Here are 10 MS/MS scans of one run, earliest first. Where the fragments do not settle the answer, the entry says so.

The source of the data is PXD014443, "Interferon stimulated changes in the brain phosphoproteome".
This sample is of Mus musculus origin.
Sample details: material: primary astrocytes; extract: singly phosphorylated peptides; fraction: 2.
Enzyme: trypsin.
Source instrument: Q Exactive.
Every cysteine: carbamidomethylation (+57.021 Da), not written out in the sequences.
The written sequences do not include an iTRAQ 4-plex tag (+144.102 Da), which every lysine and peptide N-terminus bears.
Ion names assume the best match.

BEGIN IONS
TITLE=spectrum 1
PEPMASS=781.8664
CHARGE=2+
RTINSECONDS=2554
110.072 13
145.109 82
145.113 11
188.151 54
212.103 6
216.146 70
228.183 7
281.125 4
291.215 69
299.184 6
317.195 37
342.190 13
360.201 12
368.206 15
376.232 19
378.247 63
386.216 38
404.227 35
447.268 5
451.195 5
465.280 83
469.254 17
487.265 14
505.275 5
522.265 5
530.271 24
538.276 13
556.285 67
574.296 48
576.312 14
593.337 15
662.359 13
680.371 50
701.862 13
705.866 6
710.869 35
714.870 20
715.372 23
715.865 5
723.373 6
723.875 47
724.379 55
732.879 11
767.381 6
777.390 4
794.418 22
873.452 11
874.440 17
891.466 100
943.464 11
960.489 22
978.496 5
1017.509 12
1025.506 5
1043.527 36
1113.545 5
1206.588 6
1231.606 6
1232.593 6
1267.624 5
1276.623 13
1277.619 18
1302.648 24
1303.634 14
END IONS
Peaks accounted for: 145.11 -> whole tag | 188.15 -> a(1)+ | 212.10 -> int(PN) | 216.15 -> b(1)+ | 291.22 -> y(1)+ | 299.18 -> b(2)-H2O+ | 317.20 -> b(2)+ | 376.23 -> a(3)+ | 378.25 -> y(2)+ | 386.22 -> b(3)-H2O+ | 404.23 -> b(3)+ | 447.27 -> y(3)-H2O+ | 465.28 -> y(3)+ | 487.27 -> b(4)-H2O+ | 505.28 -> b(4)+ | 574.30 -> b(5)-H3PO4+ | 576.31 -> y(4)-NH3+ | 593.34 -> y(4)+ | 662.36 -> y(5)-H2O+ | 680.37 -> y(5)+ | 732.88 -> p-H3PO4++ | 777.39 -> y(6)-NH3+ | 794.42 -> y(6)+ | 873.45 -> y(7)-H2O+ | 874.44 -> y(7)-NH3+ | 891.47 -> y(7)+ | 960.49 -> y(8)-H3PO4+
What it could be:
1. ATSTS(ph)PNSQSSK, probability 0.98

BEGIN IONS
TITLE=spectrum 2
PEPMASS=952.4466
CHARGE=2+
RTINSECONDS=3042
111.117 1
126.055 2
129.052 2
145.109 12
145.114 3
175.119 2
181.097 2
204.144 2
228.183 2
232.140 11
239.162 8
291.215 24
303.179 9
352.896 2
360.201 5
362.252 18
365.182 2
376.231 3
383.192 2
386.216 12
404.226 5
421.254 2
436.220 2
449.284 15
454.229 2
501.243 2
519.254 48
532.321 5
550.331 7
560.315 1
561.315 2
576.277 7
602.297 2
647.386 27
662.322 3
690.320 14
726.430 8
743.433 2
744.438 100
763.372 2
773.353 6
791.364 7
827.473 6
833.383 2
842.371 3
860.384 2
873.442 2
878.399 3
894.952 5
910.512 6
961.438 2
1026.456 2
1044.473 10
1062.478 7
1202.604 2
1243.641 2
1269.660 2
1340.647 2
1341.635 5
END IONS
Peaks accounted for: 145.11 -> whole tag | 204.14 -> a(1)+ | 232.14 -> b(1)+ | 291.22 -> y(1)+ | 303.18 -> b(2)+ | 362.25 -> y(2)+ | 376.23 -> a(3)+ | 383.19 -> int(PPTS) | 386.22 -> b(3)-H2O+ | 404.23 -> b(3)+ | 449.28 -> y(3)+ | 454.23 -> int(PPTSA) | 501.24 -> b(4)-H2O+ | 519.25 -> b(4)+ | 532.32 -> y(4)-H2O+ | 550.33 -> y(4)+ | 576.28 -> b(5)+ | 647.39 -> y(5)+ | 662.32 -> a(6)+ | 690.32 -> b(6)+ | 726.43 -> y(6)-H2O+ | 744.44 -> y(6)+ | 763.37 -> a(7)+ | 773.35 -> b(7)-H2O+ | 791.36 -> b(7)+ | 827.47 -> y(7)-H3PO4+ | 860.38 -> b(8)-H2O+ | 878.40 -> b(8)+ | 961.44 -> b(9)-H2O+ | 1062.48 -> b(10)-H3PO4+
What it could be:
1. SATDGNTSTT(ph)PPTSAK, probability 0.95

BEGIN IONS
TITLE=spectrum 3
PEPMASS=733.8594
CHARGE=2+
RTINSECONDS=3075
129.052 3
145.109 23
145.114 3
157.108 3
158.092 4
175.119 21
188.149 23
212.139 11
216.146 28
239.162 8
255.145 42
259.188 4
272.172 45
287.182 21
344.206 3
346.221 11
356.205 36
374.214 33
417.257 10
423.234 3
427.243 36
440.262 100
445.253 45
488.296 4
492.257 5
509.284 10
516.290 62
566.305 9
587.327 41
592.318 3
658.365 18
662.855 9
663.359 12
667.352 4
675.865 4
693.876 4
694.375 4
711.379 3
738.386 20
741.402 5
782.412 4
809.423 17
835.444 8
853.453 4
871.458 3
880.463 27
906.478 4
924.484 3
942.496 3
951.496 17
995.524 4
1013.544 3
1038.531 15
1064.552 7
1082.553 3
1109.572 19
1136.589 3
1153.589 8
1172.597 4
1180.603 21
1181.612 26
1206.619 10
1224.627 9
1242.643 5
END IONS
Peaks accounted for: 145.11 -> whole tag | 157.11 -> y(1)-H2O+ | 158.09 -> y(1)-NH3+ | 175.12 -> y(1)+ | 188.15 -> a(1)+ | 216.15 -> b(1)+ | 255.15 -> y(2)-NH3+ | 259.19 -> a(2)+ | 272.17 -> y(2)+ | 287.18 -> b(2)+ | 346.22 -> a(3)+ | 356.21 -> b(3)-H2O+ | 374.21 -> b(3)+ | 417.26 -> a(4)+ | 423.23 -> y(4)-NH3+ | 427.24 -> b(4)-H2O+ | 440.26 -> y(4)+ | 445.25 -> b(4)+ | 488.30 -> a(5)+ | 509.28 -> y(5)-H3PO4+ | 516.29 -> b(5)+ | 587.33 -> b(6)+ | 658.37 -> b(7)+ | 711.38 -> y(7)-H3PO4+ | 741.40 -> b(8)-H2O+ | 782.41 -> y(8)-H3PO4+ | 853.45 -> y(9)-H3PO4+ | 924.48 -> y(10)-H3PO4+ | 995.52 -> y(11)-H3PO4+ | 1082.55 -> y(12)-H3PO4+ | 1153.59 -> y(13)-H3PO4+
What it could be:
1. AASAAAATTS(ph)PAPR, probability 0.50
2. AASAAAAT(ph)TSPAPR, probability 0.30
3. AASAAAATT(ph)SPAPR, probability 0.15
The peaks do not settle the modification site.

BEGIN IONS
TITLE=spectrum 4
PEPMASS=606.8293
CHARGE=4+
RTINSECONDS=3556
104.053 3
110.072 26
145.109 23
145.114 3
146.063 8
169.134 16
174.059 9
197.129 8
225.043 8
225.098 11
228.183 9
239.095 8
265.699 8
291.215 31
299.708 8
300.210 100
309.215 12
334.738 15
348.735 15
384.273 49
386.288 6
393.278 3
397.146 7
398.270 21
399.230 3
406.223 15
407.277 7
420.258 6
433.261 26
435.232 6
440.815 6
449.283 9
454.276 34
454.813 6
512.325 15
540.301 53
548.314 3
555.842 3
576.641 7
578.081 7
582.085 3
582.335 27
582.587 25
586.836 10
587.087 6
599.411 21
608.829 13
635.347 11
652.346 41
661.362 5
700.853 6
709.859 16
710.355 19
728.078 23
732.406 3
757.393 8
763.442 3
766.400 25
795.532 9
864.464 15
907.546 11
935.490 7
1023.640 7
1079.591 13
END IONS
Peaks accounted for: 110.07 -> imm H | 145.11 -> whole tag | 169.13 -> int(PV-CO) | 197.13 -> int(PV) | 225.10 -> int(SH) | 265.70 -> b(2)++ | 291.22 -> y(1)+ | 300.21 -> b(3)-H3PO4++ | 348.74 -> b(4)-H3PO4++ | 397.15 -> int(DSHG) | 398.27 -> b(5)-H3PO4++ | 406.22 -> y(8)+++ | 420.26 -> y(2)+ | 435.23 -> y(9)+++ | 454.28 -> y(5)++ | 454.81 -> b(6)-H3PO4++ | 512.33 -> b(7)-H3PO4++ | 540.30 -> y(7)++ | 548.31 -> y(3)+ | 555.84 -> b(8)-H3PO4++ | 576.64 -> y(13)+++ | 582.34 -> p-H3PO4++++ | 582.59 -> p-H3PO4++++ isotope | 599.41 -> b(3)-H3PO4+ | 608.83 -> y(8)++ | 635.35 -> y(4)+ | 652.35 -> y(9)++ | 700.85 -> y(10)-H2O++ | 709.86 -> y(10)++ | 710.36 -> y(10)++ isotope | 757.39 -> y(11)-H2O++ | 766.40 -> y(11)++ | 795.53 -> b(5)-H3PO4+ | 864.46 -> y(13)++ | 907.55 -> y(5)+ | 1023.64 -> b(7)-H3PO4+ | 1079.59 -> y(7)+
What it could be:
1. LKS(ph)PVLDSHGDKSQEK, probability 0.99

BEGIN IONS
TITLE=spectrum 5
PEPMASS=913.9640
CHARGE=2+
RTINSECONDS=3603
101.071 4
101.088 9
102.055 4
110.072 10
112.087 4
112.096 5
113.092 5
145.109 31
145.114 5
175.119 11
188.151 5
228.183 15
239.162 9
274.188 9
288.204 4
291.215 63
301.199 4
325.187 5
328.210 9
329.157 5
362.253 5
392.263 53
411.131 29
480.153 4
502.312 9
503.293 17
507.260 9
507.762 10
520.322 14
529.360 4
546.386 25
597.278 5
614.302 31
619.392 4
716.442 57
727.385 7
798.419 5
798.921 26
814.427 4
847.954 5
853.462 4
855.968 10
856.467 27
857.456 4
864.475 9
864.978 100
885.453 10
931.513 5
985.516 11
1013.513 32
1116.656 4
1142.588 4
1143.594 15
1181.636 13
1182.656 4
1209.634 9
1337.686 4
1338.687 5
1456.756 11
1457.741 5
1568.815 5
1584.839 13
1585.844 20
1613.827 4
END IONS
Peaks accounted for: 101.07 -> imm Q | 102.06 -> imm E | 112.09 -> imm R-NH3 | 145.11 -> whole tag | 274.19 -> y(1)-NH3+ | 291.22 -> y(1)+ | 325.19 -> int(QPV) | 392.26 -> y(2)+ | 502.31 -> y(3)-H2O+ | 503.29 -> y(3)-NH3+ | 507.26 -> b(8)-H3PO4++ | 507.76 -> b(8)-H3PO4++ isotope | 520.32 -> y(3)+ | 614.30 -> b(4)-H3PO4+ | 619.39 -> y(4)+ | 716.44 -> y(5)+ | 727.39 -> b(5)-H3PO4+ | 864.98 -> p-H3PO4++ | 885.45 -> b(7)-H3PO4+ | 1013.51 -> b(8)-H3PO4+ | 1209.63 -> b(10)-H3PO4+ | 1337.69 -> b(11)-H3PO4+ | 1338.69 -> b(11)-H3PO4+ isotope
What it could be:
1. S(ph)REDLSAQPVQTK, probability 0.80
2. SREDLS(ph)AQPVQTK, probability 0.15
The peaks do not settle the modification site.

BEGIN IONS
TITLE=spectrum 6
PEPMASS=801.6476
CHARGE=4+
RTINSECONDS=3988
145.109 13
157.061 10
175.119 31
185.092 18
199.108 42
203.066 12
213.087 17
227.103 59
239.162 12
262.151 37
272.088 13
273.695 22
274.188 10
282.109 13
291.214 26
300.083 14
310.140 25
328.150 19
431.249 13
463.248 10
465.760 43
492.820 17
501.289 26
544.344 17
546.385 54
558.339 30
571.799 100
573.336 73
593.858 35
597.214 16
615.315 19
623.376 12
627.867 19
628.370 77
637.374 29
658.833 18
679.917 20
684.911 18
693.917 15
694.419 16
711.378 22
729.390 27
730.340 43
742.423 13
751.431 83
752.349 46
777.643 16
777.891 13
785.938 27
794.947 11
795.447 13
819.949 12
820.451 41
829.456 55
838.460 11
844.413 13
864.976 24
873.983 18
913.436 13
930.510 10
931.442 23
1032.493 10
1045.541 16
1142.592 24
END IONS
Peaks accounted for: 145.11 -> whole tag | 175.12 -> y(1)+ | 199.11 -> int(PT) | 203.07 -> int(DS) | 227.10 -> int(PE) | 262.15 -> y(2)+ | 310.14 -> int(PET-H2O) | 328.15 -> int(PET) | 492.82 -> b(5)++ | 501.29 -> b(10)+++ | 558.34 -> b(6)++ | 573.34 -> y(5)+ | 593.86 -> b(7)++ | 628.37 -> b(8)-H2O++ | 637.37 -> b(8)++ | 684.91 -> b(9)-H2O++ | 693.92 -> b(9)++ | 694.42 -> b(9)++ isotope | 729.39 -> y(7)-H3PO4+ | 742.42 -> b(10)-H2O++ | 751.43 -> b(10)++ | 785.94 -> b(11)-H2O++ | 794.95 -> b(11)++ | 795.45 -> b(11)++ isotope | 829.46 -> b(12)-H2O++ | 838.46 -> b(12)++ | 844.41 -> y(8)-H3PO4+ | 864.98 -> b(13)-H2O++ | 873.98 -> b(13)++ | 931.44 -> y(9)-H3PO4+ | 1032.49 -> y(10)-H3PO4+
What it could be:
1. KKHTGMASIDSSAPETTSDSS(ph)PTLSR, probability 0.85
2. KKHTGMASIDSSAPETTSDS(ph)SPTLSR, probability 0.15
The peaks do not settle the modification site.

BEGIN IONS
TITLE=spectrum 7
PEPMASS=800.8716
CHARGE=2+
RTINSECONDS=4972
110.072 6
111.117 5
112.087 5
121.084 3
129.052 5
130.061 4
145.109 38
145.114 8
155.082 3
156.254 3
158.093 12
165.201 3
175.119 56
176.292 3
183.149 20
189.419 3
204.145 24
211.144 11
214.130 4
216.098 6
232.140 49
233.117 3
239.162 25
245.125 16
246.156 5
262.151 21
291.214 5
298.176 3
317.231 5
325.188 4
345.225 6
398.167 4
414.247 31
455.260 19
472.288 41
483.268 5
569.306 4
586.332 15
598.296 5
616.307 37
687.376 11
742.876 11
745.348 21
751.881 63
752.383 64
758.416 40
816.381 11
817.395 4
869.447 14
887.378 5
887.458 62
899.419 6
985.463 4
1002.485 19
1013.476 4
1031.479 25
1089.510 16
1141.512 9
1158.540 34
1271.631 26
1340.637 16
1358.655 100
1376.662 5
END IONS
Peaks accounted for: 112.09 -> imm R-NH3 | 145.11 -> whole tag | 158.09 -> y(1)-NH3+ | 175.12 -> y(1)+ | 183.15 -> int(PI-CO) | 204.15 -> a(1)+ | 211.14 -> int(PI) | 216.10 -> int(TN) | 232.14 -> b(1)+ | 245.13 -> y(2)-NH3+ | 262.15 -> y(2)+ | 298.18 -> int(PIS) | 317.23 -> a(2)+ | 325.19 -> int(NPI) | 345.23 -> b(2)+ | 414.25 -> b(3)-H3PO4+ | 455.26 -> y(4)-NH3+ | 472.29 -> y(4)+ | 569.31 -> y(5)-NH3+ | 586.33 -> y(5)+ | 616.31 -> b(5)-H3PO4+ | 687.38 -> y(6)+ | 745.35 -> b(6)-H3PO4+ | 751.88 -> p-H3PO4++ | 752.38 -> p-H3PO4++ isotope | 758.42 -> y(7)+ | 816.38 -> b(7)-H3PO4+ | 869.45 -> y(8)-H2O+ | 887.46 -> y(8)+ | 985.46 -> y(9)-NH3+ | 1002.49 -> y(9)+ | 1031.48 -> b(9)-H3PO4+ | 1089.51 -> y(10)+ | 1158.54 -> y(11)-H3PO4+ | 1271.63 -> y(12)-H3PO4+
What it could be:
1. SLS(ph)SDEATNPISR, probability 0.98

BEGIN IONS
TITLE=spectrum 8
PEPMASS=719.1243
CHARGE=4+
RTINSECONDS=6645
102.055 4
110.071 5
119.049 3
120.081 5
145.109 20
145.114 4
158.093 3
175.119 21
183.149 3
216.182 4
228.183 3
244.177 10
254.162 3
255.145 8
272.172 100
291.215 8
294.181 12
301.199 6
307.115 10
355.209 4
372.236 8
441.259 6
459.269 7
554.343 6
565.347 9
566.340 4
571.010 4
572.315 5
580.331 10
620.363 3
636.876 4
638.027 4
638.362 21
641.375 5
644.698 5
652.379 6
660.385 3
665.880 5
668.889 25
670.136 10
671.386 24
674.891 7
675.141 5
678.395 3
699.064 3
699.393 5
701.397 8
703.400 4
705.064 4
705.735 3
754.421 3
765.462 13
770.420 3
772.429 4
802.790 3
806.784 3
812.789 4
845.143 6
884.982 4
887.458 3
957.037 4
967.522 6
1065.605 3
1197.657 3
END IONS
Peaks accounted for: 102.06 -> imm E | 145.11 -> whole tag | 158.09 -> y(1)-NH3+ | 175.12 -> y(1)+ | 216.18 -> a(1)+ | 244.18 -> b(1)+ | 254.16 -> y(2)-H2O+ | 255.15 -> y(2)-NH3+ | 272.17 -> y(2)+ | 355.21 -> b(2)-NH3+ | 372.24 -> b(2)+ | 441.26 -> b(3)-H2O+ | 459.27 -> b(3)+ | 554.34 -> b(4)-H2O+ | 565.35 -> y(5)-H3PO4+ | 572.32 -> int(PKSD) | 580.33 -> b(8)++ | 620.36 -> y(10)-H3PO4++ | 636.88 -> b(9)++ | 652.38 -> y(6)-H3PO4+ | 668.89 -> y(11)-H3PO4++ | 671.39 -> b(10)-H3PO4++ | 701.40 -> b(5)+ | 765.46 -> y(7)-H3PO4+ | 772.43 -> int(PKSDIS) | 887.46 -> b(7)+ | 957.04 -> b(14)-H3PO4++ | 967.52 -> y(9)-H3PO4+
What it could be:
1. VQSLEGEKLS(ph)PKSDISPLT(ph)PR, probability 0.98

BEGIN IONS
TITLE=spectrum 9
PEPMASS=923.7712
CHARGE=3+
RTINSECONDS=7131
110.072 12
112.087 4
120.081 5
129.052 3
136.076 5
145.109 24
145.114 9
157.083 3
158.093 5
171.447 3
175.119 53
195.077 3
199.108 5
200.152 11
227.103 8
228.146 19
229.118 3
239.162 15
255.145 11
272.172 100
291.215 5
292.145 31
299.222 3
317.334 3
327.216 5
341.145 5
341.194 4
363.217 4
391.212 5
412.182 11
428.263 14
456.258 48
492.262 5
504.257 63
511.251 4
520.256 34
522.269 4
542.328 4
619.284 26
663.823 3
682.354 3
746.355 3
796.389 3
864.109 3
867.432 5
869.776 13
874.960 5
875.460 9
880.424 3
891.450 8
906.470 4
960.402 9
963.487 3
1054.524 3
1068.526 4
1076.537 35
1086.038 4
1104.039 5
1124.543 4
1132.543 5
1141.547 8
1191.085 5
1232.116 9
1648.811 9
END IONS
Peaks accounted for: 112.09 -> imm R-NH3 | 136.08 -> imm Y | 145.11 -> whole tag | 158.09 -> y(1)-NH3+ | 175.12 -> y(1)+ | 199.11 -> int(TP) | 227.10 -> int(EP) | 229.12 -> int(VE) | 255.15 -> y(2)-NH3+ | 272.17 -> y(2)+ | 292.15 -> b(1)+ | 327.22 -> b(2)-CH4SO+ | 341.15 -> int(PEN) | 341.19 -> y(3)-H3PO4+ | 363.22 -> a(2)+ | 391.21 -> b(2)+ | 412.18 -> int(PENA) | 456.26 -> b(3)-CH4SO+ | 492.26 -> a(3)+ | 504.26 -> y(4)-H3PO4+ | 511.25 -> int(PENAV) | 520.26 -> b(3)+ | 619.28 -> y(5)-H3PO4+ | 663.82 -> y(11)-H3PO4++ | 682.35 -> b(5)-CH4SO+ | 746.36 -> b(5)+ | 867.43 -> b(7)-CH4SO+ | 906.47 -> y(16)-H3PO4++ | 960.40 -> y(8)-H3PO4+ | 963.49 -> y(17)-H3PO4++ | 1076.54 -> y(19)-H3PO4++
What it could be:
1. M(ox)VEPENAVTITPLRPEDDYS(ph)PR, probability 0.99

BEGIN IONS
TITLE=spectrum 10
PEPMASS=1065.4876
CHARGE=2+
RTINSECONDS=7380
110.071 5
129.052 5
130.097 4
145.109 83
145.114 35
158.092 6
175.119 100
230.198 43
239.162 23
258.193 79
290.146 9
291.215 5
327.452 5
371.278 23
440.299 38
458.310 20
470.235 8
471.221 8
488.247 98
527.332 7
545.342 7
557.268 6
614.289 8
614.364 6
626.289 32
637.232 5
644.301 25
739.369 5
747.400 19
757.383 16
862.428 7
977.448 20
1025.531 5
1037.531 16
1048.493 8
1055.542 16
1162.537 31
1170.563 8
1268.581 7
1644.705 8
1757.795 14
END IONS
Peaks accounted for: 145.11 -> whole tag | 158.09 -> y(1)-NH3+ | 175.12 -> y(1)+ | 230.20 -> a(1)+ | 258.19 -> b(1)+ | 290.15 -> y(2)+ | 371.28 -> b(2)+ | 440.30 -> b(3)-H2O+ | 458.31 -> b(3)+ | 470.24 -> y(4)-H2O+ | 471.22 -> y(4)-NH3+ | 488.25 -> y(4)+ | 527.33 -> b(4)-H2O+ | 545.34 -> b(4)+ | 557.27 -> y(5)-H3PO4+ | 614.36 -> b(5)-H2O+ | 637.23 -> y(5)-H2O+ | 644.30 -> y(6)-H3PO4+ | 747.40 -> b(6)+ | 757.38 -> y(7)-H3PO4+ | 862.43 -> b(7)+ | 977.45 -> b(8)+ | 1048.49 -> b(9)+ | 1055.54 -> y(10)-H3PO4+ | 1162.54 -> b(10)+
What it could be:
1. LLSSSDDDANILSS(ph)PTDR, probability 0.98